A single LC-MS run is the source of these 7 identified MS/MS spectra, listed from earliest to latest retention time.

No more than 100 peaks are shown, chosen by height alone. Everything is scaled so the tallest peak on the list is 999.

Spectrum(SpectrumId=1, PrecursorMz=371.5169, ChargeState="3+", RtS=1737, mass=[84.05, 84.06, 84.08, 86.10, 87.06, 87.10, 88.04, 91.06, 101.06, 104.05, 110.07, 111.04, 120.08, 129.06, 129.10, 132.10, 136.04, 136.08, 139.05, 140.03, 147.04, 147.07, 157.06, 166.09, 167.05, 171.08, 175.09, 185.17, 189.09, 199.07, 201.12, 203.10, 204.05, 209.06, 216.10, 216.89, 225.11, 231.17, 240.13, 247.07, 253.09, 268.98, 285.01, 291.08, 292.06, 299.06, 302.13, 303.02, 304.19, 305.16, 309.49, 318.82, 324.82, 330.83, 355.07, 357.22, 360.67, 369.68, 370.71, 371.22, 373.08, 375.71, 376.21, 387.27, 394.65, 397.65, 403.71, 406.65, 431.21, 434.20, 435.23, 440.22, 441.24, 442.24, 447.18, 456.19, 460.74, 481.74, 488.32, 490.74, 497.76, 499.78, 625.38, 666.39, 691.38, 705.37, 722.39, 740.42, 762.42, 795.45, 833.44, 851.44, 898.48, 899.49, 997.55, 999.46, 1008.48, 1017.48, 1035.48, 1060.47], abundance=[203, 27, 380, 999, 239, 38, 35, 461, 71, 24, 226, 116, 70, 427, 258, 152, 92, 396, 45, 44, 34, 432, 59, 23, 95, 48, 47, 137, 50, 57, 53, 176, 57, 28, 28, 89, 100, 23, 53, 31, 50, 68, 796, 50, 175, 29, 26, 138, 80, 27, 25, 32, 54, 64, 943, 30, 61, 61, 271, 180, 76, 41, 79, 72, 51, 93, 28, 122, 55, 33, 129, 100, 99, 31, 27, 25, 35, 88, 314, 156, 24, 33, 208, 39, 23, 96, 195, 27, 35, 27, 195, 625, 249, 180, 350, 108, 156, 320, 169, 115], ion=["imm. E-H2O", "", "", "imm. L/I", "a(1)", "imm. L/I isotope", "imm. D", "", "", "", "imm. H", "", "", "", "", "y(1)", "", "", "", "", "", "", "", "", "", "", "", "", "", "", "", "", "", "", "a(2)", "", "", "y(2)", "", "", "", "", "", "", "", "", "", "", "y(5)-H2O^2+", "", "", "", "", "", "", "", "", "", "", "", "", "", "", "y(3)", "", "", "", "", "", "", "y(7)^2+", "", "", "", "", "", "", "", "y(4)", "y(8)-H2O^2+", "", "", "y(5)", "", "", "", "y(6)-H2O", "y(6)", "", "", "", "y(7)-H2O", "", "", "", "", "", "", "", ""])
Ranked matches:
1) NEEDHTRVI (0.99)
Modified residues: none; Theoretical neutral mass: 1111.5258 Da; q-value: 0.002; Neutral mass: 1111.529 Da; Residues the ladder does not order: N1-E2

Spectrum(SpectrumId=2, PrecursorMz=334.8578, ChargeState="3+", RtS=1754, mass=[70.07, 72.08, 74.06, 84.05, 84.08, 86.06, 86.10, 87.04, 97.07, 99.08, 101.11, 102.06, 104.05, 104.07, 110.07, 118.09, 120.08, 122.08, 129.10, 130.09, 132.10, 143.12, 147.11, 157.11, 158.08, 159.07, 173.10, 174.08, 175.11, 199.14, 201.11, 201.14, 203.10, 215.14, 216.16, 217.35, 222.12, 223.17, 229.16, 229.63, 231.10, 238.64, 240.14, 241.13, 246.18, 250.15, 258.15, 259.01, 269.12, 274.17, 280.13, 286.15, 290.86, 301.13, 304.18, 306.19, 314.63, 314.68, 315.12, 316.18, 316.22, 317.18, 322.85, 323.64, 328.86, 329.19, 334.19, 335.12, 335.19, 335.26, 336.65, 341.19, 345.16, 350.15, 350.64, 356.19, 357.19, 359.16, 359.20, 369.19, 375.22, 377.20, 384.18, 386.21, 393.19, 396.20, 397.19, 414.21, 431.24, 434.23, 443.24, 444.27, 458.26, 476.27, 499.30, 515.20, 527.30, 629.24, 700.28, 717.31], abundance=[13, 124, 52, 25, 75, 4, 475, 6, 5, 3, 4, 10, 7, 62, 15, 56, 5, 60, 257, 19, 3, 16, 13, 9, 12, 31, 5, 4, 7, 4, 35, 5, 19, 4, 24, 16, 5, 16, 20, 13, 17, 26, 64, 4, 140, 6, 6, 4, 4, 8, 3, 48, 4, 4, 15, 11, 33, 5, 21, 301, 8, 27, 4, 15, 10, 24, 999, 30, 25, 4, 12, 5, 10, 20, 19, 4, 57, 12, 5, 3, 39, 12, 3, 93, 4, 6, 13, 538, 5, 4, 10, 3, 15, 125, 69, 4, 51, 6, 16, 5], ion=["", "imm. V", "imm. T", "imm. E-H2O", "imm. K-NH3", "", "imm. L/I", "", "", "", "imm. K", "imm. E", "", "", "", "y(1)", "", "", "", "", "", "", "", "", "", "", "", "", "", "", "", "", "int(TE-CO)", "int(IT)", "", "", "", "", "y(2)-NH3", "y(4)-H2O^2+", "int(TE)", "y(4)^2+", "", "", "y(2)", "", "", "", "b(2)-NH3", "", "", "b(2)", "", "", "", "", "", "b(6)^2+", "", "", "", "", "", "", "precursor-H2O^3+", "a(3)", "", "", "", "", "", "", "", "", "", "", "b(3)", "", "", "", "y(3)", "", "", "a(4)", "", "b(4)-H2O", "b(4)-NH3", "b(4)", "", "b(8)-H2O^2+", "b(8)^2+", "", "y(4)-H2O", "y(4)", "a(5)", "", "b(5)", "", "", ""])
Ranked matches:
1) REAGITEKV (0.99)
Modified residues: none; Theoretical neutral mass: 1001.5506 Da; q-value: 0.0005; Source protein: Triosephosphate isomerase (TPI1, P60174); Neutral mass: 1001.552 Da; Residues the ladder does not order: R1-E2

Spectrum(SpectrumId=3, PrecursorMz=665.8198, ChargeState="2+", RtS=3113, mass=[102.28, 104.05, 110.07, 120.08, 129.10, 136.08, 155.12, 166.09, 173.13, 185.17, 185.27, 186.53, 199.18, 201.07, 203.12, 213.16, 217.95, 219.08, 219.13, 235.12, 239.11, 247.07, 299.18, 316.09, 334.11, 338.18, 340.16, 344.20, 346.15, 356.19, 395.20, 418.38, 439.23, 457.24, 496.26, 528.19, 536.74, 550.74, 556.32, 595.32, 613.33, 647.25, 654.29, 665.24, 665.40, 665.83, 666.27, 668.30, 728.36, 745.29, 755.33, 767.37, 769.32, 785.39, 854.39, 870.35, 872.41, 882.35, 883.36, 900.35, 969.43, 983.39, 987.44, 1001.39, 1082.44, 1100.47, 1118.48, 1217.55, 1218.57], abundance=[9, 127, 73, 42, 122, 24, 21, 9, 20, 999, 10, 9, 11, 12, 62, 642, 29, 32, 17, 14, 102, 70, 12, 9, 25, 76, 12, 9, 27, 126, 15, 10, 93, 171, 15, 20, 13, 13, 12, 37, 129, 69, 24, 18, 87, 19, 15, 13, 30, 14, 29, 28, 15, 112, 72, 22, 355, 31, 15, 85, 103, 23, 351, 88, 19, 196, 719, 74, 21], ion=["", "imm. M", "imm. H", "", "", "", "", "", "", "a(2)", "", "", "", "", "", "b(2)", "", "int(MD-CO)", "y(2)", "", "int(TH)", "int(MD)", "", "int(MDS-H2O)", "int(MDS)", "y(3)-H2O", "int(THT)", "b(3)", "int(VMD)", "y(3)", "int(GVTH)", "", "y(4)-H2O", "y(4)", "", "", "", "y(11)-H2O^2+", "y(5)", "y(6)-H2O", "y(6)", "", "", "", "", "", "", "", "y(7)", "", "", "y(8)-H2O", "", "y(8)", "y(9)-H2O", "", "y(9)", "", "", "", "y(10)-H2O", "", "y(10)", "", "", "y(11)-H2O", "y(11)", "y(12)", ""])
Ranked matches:
1) IVMDSGDGVTHTV (0.99)
Modified residues: none; Theoretical neutral mass: 1329.6235 Da; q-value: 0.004; Neutral mass: 1329.625 Da; Residues the ladder does not order: T12-V13

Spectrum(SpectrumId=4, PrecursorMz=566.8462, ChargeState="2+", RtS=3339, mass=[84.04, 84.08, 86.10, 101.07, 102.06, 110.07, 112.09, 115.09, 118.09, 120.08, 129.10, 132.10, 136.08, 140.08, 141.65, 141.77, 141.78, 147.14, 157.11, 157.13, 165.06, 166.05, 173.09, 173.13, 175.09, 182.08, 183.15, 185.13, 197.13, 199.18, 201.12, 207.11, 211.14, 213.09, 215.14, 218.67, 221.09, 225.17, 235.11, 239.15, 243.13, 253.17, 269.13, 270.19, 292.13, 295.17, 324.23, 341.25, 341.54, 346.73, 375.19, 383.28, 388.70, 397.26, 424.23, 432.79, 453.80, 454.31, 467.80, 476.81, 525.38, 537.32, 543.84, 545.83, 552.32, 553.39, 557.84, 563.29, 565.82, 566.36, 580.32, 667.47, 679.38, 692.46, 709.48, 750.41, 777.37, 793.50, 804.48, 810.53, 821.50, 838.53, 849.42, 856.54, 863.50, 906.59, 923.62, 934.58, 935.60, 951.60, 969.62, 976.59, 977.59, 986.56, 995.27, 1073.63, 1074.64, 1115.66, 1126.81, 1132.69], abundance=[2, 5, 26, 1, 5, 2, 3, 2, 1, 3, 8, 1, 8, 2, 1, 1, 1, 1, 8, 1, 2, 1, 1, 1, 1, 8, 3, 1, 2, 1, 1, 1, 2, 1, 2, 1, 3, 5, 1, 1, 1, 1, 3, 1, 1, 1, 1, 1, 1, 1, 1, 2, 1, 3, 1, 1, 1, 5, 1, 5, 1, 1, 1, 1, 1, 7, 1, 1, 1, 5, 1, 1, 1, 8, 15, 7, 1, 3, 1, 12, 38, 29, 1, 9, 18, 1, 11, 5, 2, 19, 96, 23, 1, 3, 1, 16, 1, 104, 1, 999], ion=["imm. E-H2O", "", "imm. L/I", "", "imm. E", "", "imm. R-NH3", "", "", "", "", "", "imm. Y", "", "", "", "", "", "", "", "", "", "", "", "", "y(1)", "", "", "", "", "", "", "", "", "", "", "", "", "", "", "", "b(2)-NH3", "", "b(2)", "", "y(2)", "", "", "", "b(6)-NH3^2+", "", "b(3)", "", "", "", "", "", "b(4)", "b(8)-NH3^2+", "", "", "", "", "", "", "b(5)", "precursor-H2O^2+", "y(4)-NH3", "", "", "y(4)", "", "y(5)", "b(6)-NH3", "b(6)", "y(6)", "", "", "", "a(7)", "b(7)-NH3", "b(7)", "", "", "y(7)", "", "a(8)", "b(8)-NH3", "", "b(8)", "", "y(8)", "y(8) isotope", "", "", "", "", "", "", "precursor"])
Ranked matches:
1) RILAVREIY (0.90)
Modified residues: none; Theoretical neutral mass: 1131.6764 Da; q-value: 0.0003; Source protein: Zinc finger MYM-type protein 3 (ZMYM3, Q14202); Neutral mass: 1131.678 Da; Residues the ladder does not order: none

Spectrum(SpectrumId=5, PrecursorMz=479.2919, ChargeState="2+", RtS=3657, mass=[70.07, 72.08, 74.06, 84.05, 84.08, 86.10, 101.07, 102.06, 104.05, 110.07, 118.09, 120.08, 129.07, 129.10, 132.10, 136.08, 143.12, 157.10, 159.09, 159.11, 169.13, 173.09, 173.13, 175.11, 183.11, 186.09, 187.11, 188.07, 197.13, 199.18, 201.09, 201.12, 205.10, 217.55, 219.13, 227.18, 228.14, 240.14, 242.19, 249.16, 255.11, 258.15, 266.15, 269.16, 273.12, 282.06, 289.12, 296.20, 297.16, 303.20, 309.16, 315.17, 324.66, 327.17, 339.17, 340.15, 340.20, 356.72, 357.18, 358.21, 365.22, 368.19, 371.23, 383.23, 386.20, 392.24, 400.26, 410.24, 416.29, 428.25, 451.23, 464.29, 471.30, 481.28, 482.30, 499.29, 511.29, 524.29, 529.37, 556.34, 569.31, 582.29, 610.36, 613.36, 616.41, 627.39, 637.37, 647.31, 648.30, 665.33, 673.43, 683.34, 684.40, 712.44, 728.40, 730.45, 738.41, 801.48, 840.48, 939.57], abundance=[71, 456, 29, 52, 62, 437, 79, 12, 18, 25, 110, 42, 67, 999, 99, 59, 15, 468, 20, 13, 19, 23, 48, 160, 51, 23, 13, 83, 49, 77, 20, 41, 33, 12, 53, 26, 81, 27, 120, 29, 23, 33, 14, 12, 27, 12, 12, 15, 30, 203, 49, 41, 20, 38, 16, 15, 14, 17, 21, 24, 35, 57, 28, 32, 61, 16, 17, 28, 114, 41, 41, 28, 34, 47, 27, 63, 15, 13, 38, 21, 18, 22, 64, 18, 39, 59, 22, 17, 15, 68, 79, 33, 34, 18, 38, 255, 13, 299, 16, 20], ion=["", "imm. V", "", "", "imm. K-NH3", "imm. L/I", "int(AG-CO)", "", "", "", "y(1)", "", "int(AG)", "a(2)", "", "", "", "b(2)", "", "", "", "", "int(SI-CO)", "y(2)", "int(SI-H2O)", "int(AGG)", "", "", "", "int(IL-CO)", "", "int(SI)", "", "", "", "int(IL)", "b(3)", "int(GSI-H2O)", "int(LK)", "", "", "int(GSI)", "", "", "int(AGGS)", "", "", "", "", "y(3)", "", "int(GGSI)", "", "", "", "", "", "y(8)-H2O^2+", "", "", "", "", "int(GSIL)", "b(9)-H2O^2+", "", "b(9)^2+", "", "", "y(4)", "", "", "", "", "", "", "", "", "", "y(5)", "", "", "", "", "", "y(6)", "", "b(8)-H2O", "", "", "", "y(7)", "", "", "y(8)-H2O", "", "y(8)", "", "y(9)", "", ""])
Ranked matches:
1) GVAGGSILKGV (0.99)
Modified residues: none; Theoretical neutral mass: 956.5655 Da; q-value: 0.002; Neutral mass: 956.569 Da; Residues the ladder does not order: G1-V2

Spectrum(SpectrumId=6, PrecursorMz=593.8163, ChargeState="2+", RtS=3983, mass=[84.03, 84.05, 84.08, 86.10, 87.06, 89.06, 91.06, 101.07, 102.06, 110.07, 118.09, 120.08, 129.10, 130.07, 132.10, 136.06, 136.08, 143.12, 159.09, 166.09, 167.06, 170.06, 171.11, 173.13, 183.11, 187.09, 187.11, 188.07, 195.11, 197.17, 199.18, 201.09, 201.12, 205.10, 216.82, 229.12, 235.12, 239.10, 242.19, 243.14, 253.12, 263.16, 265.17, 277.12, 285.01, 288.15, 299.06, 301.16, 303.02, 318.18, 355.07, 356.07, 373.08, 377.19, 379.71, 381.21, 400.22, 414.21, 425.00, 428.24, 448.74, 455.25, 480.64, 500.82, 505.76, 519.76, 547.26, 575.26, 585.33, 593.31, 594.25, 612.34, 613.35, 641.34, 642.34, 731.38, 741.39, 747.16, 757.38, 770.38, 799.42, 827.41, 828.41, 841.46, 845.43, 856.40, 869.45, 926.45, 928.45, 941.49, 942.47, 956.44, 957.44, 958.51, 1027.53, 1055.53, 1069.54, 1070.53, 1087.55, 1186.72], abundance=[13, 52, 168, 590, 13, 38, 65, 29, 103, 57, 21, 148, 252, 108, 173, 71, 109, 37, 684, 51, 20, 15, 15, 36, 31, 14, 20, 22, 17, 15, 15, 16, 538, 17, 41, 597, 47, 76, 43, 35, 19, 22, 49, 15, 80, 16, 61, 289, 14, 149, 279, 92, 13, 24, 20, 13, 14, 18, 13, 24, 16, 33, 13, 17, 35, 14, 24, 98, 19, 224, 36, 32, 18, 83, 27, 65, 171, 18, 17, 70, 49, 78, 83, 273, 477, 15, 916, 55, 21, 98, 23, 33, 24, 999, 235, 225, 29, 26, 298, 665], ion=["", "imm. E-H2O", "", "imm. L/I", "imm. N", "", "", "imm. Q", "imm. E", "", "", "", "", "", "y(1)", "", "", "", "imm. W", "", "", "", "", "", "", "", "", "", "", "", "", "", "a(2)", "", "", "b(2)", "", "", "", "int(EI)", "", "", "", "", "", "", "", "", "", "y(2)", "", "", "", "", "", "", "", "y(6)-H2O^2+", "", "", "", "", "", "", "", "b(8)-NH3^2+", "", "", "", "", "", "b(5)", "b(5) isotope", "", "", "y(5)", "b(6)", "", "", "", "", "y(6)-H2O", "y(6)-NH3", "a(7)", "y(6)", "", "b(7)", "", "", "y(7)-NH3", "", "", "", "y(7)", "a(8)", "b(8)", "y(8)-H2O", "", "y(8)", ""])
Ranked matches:
1) VEINREQWI (0.99)
Modified residues: none; Theoretical neutral mass: 1185.6142 Da; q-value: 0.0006; Source protein: Pre-mRNA-processing factor 6 (PRPF6, O94906); Neutral mass: 1185.618 Da; Residues the ladder does not order: none

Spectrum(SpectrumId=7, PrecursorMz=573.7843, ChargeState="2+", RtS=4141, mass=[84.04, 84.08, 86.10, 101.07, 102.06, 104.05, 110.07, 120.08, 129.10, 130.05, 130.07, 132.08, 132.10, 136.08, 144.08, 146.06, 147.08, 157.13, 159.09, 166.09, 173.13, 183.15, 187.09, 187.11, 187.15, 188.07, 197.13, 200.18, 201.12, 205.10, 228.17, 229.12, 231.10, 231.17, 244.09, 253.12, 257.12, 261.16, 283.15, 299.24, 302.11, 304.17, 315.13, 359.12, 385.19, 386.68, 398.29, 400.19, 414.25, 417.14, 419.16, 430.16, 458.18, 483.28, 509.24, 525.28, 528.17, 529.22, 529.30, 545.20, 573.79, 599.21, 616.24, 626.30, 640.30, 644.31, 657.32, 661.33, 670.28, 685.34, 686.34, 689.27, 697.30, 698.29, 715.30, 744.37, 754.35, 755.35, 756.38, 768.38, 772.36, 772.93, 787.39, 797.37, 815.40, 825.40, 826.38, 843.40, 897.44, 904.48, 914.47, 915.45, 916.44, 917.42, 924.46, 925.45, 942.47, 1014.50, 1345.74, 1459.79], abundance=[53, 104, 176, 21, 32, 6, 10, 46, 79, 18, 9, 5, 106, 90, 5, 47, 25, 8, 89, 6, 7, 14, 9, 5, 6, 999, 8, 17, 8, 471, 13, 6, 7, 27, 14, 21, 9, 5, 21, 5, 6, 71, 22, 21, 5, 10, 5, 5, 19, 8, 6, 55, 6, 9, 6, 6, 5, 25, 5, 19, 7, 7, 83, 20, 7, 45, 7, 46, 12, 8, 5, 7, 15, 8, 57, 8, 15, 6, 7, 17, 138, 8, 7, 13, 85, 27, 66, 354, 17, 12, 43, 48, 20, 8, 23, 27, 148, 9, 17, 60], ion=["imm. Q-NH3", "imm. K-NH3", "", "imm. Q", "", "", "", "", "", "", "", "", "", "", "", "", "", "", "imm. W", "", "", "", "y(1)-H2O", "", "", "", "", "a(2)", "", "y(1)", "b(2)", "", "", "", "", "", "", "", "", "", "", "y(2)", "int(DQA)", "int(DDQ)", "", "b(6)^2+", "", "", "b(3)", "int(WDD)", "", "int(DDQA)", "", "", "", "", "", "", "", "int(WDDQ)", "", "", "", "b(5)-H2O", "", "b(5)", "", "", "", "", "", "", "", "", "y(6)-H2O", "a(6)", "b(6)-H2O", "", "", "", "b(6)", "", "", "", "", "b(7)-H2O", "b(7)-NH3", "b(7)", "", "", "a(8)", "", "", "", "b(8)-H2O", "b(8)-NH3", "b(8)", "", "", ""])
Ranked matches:
1) KVWDDQAVW (0.99)
Modified residues: none; Theoretical neutral mass: 1145.5506 Da; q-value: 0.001; Neutral mass: 1145.554 Da; Residues the ladder does not order: K1-V2

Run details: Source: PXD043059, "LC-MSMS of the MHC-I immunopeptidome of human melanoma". Biological source: Homo sapiens. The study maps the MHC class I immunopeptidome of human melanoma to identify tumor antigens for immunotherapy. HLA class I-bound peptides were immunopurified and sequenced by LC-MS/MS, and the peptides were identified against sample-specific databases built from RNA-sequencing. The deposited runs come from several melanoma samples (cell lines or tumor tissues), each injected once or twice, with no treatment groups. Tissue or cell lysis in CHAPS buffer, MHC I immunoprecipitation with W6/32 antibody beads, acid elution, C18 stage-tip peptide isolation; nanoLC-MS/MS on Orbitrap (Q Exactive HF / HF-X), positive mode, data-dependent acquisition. The sample: extract: MHC class I immunoprecipitated peptides. Take into account that no protease digestion was applied to these peptides.